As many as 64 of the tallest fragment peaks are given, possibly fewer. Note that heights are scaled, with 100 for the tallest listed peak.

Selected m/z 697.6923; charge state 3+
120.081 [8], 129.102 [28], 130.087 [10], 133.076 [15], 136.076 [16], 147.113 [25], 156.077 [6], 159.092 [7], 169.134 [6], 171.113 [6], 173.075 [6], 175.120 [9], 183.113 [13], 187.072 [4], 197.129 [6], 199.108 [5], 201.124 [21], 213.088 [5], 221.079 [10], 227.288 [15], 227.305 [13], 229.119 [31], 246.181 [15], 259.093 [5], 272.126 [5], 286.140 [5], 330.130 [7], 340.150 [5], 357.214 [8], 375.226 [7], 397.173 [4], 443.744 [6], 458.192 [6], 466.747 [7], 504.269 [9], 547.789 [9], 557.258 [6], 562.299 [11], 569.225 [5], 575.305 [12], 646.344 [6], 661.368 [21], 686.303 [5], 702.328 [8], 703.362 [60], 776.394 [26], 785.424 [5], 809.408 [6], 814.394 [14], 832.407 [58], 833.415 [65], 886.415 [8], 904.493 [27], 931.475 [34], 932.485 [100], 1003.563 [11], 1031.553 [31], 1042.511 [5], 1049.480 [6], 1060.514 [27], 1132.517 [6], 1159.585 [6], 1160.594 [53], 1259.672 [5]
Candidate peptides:
1. RYEIVN[Deamidated]GVVEVEGAAEEVK (confidence 99%)
Modifications: deamidation on N6
Molecular formula: C91H147N23O33
Calculated mass: 2090.0532 Da
Matched intensity: 78%
Bond coverage: 15 of 18
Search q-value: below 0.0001
Neutral mass: 2090.055 Da
Assigned peaks:
120.081 [8] "?", 129.102 [28] "y(1)-H2O", 130.087 [10] "y(1)-NH3", 133.076 [15] "?", 136.076 [16] "imm(Y)", 147.113 [25] "y(1)", 156.077 [6] "?", 159.092 [7] "?", 169.134 [6] "?", 171.113 [6] "?", 173.075 [6] "?", 175.120 [9] "?", 183.113 [13] "?", 187.072 [4] "internal EG", 197.129 [6] "?", 199.108 [5] "?", 201.124 [21] "internal VE-CO", 213.088 [5] "?", 221.079 [10] "?", 227.288 [15] "?", 227.305 [13] "?", 229.119 [31] "internal VE", 246.181 [15] "y(2)", 259.093 [5] "internal EE", 272.126 [5] "internal VN[Deamidated]G", 286.140 [5] "internal VEG", 330.130 [7] "internal AEE", 340.150 [5] "?", 357.214 [8] "y(3)-H2O", 375.226 [7] "y(3)", 397.173 [4] "?", 443.744 [6] "?", 458.192 [6] "?", 466.747 [7] "b(8)^2", 504.269 [9] "y(4)", 547.789 [9] "?", 557.258 [6] "?", 562.299 [11] "b(4)", 569.225 [5] "?", 575.305 [12] "y(5)", 646.344 [6] "y(6)", 661.368 [21] "b(5)", 686.303 [5] "?", 702.328 [8] "?", 703.362 [60] "y(7)", 776.394 [26] "b(6)", 785.424 [5] "?", 809.408 [6] "?", 814.394 [14] "y(8)-H2O", 832.407 [58] "y(8)", 833.415 [65] "b(7)", 886.415 [8] "?", 904.493 [27] "a(8)", 931.475 [34] "y(9)", 932.485 [100] "b(8)", 1003.563 [11] "a(9)", 1031.553 [31] "b(9)", 1042.511 [5] "y(10)-H2O", 1049.480 [6] "?", 1060.514 [27] "y(10)", 1132.517 [6] "?", 1159.585 [6] "y(11)", 1160.594 [53] "b(10)", 1259.672 [5] "b(11)"

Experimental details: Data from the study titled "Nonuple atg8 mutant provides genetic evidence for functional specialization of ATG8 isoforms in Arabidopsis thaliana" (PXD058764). The sample was prepared from Arabidopsis thaliana. Conditions of this sample: strain: Col-0; material: seedlings, 7-day-old; extract: streptavidin pull-down of biotinylated proteins, on-bead trypsin digest. Proteolysis was carried out with trypsin. These are HCD spectra acquired on Orbitrap Exploris 480.